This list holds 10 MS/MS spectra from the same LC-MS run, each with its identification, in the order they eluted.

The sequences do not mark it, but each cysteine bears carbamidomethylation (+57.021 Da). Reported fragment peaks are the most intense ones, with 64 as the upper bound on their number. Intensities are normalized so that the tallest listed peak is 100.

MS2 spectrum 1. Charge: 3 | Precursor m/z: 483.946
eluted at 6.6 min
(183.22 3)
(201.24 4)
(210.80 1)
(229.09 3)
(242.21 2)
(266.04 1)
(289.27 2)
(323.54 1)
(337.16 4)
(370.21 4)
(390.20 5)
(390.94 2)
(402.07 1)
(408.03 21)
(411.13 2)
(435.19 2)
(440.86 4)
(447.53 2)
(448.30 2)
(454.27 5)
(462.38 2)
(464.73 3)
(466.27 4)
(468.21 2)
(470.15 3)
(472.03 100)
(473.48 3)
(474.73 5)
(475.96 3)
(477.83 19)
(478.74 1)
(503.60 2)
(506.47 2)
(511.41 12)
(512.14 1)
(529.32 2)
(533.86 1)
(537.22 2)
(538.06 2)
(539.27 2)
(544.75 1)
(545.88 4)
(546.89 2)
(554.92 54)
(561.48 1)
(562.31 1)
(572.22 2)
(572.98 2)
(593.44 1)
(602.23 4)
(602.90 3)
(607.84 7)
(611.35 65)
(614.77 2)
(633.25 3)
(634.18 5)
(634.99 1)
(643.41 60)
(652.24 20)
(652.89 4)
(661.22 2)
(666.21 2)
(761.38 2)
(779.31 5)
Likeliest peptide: EVLSNKPAKGHAAK (0.99)
Mods: none
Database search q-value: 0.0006
Ion assignments: 611.35 [y(6)], 643.41 [b(13)-18(2+) or a(6)], 554.92 [y(11)(2+)], 408.03 [y(12)(3+)], 652.24 [b(13)(2+) or y(13)-18(2+)], 477.83 [precursor-18(3+)], 511.41 [y(10)(2+)], 779.31 [y(8)], 390.20 [y(8)(2+)], 454.27 [y(9)(2+)], 466.27 [y(5)-17], 229.09 [b(2)]

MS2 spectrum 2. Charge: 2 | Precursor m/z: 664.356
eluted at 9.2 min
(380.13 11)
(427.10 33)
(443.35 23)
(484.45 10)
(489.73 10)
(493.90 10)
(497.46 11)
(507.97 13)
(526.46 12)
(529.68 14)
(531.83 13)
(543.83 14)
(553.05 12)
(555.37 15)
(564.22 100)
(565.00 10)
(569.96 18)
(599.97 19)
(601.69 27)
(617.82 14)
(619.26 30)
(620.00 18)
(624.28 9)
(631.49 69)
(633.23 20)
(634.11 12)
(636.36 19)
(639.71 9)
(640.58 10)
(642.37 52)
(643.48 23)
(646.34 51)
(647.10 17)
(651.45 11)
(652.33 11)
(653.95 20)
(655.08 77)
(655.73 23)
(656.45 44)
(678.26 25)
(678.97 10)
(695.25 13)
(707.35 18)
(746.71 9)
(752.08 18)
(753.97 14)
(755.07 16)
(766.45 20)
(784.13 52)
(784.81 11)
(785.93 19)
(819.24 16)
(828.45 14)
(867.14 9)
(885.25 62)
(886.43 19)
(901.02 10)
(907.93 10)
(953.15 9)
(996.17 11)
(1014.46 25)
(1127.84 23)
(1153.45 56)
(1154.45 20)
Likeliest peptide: TVLETGATKHDR (0.99)
Mods: none
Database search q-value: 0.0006
Ion assignments: 564.22 [y(10)(2+)], 655.08 [precursor-18(2+)], 885.25 [y(8)], 1153.45 [b(11)], 784.13 [y(7)], 656.45 [y(5)], 427.10 [y(3)], 1014.46 [y(9)], 443.35 [b(4) or y(8)(2+)], 1154.45 [b(11) iso1], 886.43 [y(8) iso1], 555.37 [y(4)], 507.97 [y(9)(2+)]

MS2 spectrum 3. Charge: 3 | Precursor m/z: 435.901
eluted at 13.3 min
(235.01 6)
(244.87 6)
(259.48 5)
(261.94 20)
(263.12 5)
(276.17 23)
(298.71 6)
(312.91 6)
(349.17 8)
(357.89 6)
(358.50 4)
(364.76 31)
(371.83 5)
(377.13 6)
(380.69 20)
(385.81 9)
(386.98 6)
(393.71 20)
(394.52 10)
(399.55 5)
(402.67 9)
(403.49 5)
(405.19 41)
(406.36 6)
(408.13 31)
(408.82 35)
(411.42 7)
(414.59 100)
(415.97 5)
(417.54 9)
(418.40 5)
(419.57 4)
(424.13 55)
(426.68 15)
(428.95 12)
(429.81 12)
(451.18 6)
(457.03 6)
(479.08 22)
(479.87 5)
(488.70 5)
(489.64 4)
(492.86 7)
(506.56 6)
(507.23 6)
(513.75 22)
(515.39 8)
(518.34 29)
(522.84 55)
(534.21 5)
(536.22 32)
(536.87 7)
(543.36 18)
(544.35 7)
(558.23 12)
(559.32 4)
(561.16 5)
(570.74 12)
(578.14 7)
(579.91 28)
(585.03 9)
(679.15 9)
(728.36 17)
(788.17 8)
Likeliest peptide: M[Oxidation]NSTKPIIETR (0.99)
Mods: oxidation on M1
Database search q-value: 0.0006
Ion assignments: 522.84 [y(9)(2+)], 405.19 [y(3)], 364.76 [y(6)(2+)], 518.34 [y(4)], 579.91 [y(10)(2+)], 276.17 [y(2)], 479.08 [y(8)(2+)], 261.94 [b(2)], 728.36 [y(6)], 428.95 [y(7)(2+)], 385.81 [b(7)-18(2+)], 349.17 [b(3)], 578.14 [b(5)], 406.36 [y(3) iso1], 451.18 [b(8)(2+)]

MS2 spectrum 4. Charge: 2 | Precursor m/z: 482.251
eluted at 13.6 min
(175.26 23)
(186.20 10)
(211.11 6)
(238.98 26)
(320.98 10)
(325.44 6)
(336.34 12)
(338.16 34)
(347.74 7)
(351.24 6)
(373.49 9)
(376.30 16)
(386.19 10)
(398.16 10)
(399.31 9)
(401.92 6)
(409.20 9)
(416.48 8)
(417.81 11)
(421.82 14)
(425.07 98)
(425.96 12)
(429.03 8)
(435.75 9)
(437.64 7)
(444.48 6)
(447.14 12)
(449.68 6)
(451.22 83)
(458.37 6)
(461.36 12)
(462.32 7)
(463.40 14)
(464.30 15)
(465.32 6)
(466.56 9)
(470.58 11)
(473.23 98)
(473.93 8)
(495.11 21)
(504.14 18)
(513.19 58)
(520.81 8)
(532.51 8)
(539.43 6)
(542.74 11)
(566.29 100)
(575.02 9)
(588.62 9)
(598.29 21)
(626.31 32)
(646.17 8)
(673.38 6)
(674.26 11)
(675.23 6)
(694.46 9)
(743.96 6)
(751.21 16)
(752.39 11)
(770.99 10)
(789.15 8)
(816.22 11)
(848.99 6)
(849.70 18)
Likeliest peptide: [Gln->pyro-Glu]-QTGKDIYR (0.99)
Mods: cyclisation to pyroglutamate on the N-terminus
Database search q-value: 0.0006
Ion assignments: 566.29 [y(4)], 473.23 [precursor-18(2+)], 451.22 [y(3)], 513.19 [b(5)], 338.16 [y(2)], 626.31 [b(6)], 495.11 [b(5)-18], 598.29 [a(6)], 376.30 [y(6)(2+)], 398.16 [b(4)], 694.46 [y(5)], 347.74 [y(5)(2+)]

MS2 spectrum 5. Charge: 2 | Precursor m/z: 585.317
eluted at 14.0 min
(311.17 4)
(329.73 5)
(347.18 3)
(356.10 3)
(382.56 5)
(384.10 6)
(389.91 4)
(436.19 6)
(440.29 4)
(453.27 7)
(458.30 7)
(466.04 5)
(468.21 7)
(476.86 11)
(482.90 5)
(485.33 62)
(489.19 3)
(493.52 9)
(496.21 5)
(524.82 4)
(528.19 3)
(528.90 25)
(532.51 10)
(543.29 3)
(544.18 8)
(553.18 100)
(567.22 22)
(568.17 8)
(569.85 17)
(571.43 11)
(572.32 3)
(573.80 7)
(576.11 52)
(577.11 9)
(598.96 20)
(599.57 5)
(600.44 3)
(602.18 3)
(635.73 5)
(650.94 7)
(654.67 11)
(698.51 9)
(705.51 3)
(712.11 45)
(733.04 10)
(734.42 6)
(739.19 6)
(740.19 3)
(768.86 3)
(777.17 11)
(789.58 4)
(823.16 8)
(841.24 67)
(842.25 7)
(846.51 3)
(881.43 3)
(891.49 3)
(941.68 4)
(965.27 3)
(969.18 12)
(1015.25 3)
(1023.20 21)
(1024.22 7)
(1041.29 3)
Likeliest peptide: LSKEIYM[Oxidation]AAK (0.99)
Mods: oxidation on M7
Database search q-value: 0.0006
Ion assignments: 553.18 [b(5)-18], 841.24 [y(7)], 485.33 [y(8)(2+)], 576.11 [precursor-18(2+)], 712.11 [y(6)], 528.90 [y(9)(2+)], 1023.20 [b(9)], 598.96 [y(5)], 969.18 [y(8)], 823.16 [y(7)-18], 1024.22 [b(9) iso1], 842.25 [y(7) iso1], 436.19 [y(4)]

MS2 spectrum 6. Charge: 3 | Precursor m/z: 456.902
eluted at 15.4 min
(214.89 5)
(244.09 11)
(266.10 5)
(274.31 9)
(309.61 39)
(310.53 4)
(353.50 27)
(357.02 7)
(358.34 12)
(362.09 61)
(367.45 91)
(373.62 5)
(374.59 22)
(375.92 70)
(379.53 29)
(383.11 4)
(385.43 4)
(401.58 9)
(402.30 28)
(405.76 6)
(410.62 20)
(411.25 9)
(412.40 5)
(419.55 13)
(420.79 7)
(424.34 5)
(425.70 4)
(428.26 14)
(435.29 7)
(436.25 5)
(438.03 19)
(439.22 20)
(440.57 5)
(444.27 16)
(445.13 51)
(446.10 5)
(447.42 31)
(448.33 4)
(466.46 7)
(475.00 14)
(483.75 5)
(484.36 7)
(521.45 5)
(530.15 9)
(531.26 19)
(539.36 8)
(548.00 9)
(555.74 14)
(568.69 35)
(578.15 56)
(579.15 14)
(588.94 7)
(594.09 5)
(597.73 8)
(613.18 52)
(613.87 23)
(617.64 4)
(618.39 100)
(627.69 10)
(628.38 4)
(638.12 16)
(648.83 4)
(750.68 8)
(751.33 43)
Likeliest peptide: TLHDNGLSEQVR (0.99)
Mods: none
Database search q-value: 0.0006
Ion assignments: 618.39 [y(5)], 375.92 [b(7)(2+)], 578.15 [y(10)(2+)], 751.33 [b(7)], 309.61 [y(5)(2+)], 402.30 [y(3)], 439.22 [a(4)], 531.26 [y(4)], 638.12 [b(6)], 419.55 [b(8)(2+)], 274.31 [y(2)], 539.36 [b(10)-18(2+)], 597.73 [b(11)(2+)], 484.36 [b(9)(2+)]

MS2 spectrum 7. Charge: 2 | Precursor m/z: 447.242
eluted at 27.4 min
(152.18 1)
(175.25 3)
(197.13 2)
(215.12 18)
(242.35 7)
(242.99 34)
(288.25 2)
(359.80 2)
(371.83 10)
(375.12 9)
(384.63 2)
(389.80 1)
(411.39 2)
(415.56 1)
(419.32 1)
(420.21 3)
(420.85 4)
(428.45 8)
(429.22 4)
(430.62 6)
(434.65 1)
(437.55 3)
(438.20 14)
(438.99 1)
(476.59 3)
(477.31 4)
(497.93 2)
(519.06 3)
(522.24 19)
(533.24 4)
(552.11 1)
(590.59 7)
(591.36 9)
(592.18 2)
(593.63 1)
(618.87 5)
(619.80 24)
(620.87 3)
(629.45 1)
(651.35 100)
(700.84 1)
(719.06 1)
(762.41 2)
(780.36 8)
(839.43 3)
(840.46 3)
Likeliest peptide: LEEFSIR (0.99)
Mods: none
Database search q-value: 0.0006
Ion assignments: 651.35 [y(5)], 242.99 [b(2)], 522.24 [y(4)], 215.12 [a(2)], 438.20 [precursor-18(2+)], 371.83 [b(3)], 375.12 [y(3)], 780.36 [y(6)], 519.06 [b(4)], 175.25 [y(1)], 762.41 [y(6)-18]

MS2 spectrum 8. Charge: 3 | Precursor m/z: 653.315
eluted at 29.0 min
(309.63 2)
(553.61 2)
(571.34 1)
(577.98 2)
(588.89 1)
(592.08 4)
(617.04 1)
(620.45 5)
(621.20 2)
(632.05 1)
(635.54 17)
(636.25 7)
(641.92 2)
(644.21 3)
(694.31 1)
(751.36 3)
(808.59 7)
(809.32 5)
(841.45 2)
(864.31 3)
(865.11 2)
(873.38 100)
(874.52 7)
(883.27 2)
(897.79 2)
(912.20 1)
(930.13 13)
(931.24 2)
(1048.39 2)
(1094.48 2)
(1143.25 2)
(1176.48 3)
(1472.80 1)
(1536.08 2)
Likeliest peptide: VLEDNFGEDEM[Oxidation]AVAFKK (0.90)
Mods: oxidation on M11
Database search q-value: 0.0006
Ion assignments: 873.38 [y(15)(2+)], 930.13 [y(16)(2+)], 620.45 [y(16)(3+)], 809.32 [y(14)(2+)], 864.31 [y(15)-18(2+)], 751.36 [y(13)(2+)]

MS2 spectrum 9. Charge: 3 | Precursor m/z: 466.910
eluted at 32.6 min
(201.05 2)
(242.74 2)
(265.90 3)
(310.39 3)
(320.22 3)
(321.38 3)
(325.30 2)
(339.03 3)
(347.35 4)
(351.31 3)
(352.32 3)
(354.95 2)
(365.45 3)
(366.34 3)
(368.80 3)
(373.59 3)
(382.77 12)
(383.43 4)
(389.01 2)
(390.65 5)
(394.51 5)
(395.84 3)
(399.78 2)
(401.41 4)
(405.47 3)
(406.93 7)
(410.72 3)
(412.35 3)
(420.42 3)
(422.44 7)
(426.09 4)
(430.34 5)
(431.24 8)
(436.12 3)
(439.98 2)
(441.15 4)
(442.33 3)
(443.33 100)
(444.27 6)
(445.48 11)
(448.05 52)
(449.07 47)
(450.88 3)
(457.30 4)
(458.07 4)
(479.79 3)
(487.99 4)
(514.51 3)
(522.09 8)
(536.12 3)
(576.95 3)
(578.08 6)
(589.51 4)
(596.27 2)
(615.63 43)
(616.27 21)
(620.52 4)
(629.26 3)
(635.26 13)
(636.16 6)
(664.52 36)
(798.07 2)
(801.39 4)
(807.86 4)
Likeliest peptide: APYRFELDM[Oxidation]LK (0.98)
Mods: oxidation on M9
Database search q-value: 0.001
Ion assignments: 443.33 [y(10)(3+)], 615.63 [y(9)(2+)], 664.52 [y(10)(2+)], 635.26 [y(5) or b(5)], 382.77 [y(6)(2+) or b(6)(2+)], 522.09 [y(4)]

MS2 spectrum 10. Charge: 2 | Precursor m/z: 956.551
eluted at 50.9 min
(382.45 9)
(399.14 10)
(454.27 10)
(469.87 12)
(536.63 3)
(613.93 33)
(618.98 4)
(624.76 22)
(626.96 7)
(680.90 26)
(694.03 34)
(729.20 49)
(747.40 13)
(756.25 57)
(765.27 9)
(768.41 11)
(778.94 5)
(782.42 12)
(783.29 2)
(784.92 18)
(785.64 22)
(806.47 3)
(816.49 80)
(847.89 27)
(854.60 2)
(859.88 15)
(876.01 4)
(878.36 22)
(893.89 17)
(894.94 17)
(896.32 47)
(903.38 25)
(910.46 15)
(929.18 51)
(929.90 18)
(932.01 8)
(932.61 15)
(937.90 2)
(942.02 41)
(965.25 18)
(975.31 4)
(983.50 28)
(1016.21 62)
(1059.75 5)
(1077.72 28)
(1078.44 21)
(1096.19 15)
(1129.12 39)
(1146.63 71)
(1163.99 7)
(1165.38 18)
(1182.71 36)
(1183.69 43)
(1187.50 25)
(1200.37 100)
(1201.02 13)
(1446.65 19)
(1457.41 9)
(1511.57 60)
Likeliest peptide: SSILPTIALSISPLADSAR (0.90)
Mods: none
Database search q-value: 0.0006
Ion assignments: 1200.37 [y(12)], 816.49 [y(8)], 1016.21 [y(10)], 1511.57 [y(15)], 756.25 [y(15)(2+)], 929.18 [y(9)], 729.20 [y(7)], 896.32 [b(9)], 1183.69 [b(12)], 1129.12 [y(11)], 983.50 [b(10)], 878.36 [b(9)-18], 1078.44 [b(11)-18], 1446.65 [b(15)-18], 1165.38 [b(12)-18], 965.25 [b(10)-18], 1096.19 [b(11)], 747.40 [y(15)-18(2+)], 765.27 [b(8)-18]

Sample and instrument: organism=Trichococcus patagoniensis. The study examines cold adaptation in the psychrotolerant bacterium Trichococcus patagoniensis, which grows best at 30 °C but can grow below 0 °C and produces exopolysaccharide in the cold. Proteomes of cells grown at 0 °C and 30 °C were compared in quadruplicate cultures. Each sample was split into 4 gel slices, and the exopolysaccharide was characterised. Sample details: strain: DSM 18806T; material: cells; treatment: growth at 30 °C; extract: French press lysate, in-gel tryptic digest; fraction: gel slice c. Digestion of the proteins employed trypsin. Data were collected with CID fragmentation on LTQ Orbitrap. Fragment tolerance: 0.5 m/z.